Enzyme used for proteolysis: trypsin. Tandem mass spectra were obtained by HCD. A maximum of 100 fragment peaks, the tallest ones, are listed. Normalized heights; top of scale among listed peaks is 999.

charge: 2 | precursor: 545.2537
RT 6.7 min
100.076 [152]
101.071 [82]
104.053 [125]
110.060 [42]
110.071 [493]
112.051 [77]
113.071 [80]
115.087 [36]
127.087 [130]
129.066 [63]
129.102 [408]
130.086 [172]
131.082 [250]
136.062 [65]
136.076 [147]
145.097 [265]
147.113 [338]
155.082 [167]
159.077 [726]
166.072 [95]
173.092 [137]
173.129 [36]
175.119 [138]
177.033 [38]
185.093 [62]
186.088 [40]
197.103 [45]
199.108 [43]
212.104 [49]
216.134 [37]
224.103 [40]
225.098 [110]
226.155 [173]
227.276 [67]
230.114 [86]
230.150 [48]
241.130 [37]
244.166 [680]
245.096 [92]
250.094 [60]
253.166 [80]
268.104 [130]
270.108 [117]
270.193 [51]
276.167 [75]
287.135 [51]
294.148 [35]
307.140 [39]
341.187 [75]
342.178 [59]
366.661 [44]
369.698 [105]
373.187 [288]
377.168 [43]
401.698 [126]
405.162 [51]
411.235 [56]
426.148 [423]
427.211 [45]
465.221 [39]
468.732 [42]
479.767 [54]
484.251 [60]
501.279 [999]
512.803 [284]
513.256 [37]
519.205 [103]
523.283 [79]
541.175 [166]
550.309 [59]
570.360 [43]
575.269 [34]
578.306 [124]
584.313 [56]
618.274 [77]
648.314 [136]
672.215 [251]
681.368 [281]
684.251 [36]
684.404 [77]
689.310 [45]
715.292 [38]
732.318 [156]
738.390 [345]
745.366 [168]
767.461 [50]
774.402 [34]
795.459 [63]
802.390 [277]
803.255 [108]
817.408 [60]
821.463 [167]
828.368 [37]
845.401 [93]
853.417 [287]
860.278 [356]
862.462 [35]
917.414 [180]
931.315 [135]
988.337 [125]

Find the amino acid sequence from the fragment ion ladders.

The precursor's neutral mass is 1088.493 Da, given m/z 545.2537 and charge 2+.

y ladder, read from the C-terminal end, beginning with water plus a proton (19.018):
y1 175.119: +156.101 = R
y2 276.167: +101.048 = T
y4 501.279: +225.112 = possibly P + Q (order not shown)
y5 648.314: +147.035 = M(+15.99)
y6 745.366: +97.052 = P
y7 802.390: +57.024 = G
y8 917.414: +115.024 = D
The last y ion falls 172.09 short of MH+, which corresponds to possibly A + T (order not shown)

Sequence with mass gaps: (172.09 Da)DGPM(+15.99)(225.112 Da)TR.

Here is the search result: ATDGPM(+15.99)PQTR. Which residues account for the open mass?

The gap of 172.09 is AT, calculated 172.085.
The gap of 225.112 is PQ, calculated 225.111.
Whole peptide: calculated 1088.492 Da, measured 1088.493.

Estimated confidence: very high
Fragment annotation:
| m/z | ion |
|---|---|
| 101.071 | immonium Q |
| 104.053 | immonium M |
| 145.097 | a2 |
| 155.082 | b2-H2O |
| 173.092 | b2 |
| 175.119 | y1 |
| 270.108 | b3-H2O |
| 276.167 | y2 |
| 341.187 | y6-CH4SO++ |
| 369.698 | y7-CH4SO++ |
| 373.187 | y6++ |
| 401.698 | y7++ |
| 484.251 | y4-NH3 |
| 501.279 | y4 |
| 513.256 | prec-CH4SO++ |
| 584.313 | y5-CH4SO |
| 648.314 | y5 |
| 681.368 | y6-CH4SO |
| 738.390 | y7-CH4SO |
| 745.366 | y6 |
| 802.390 | y7 |
| 853.417 | y8-CH4SO |
| 917.414 | y8 |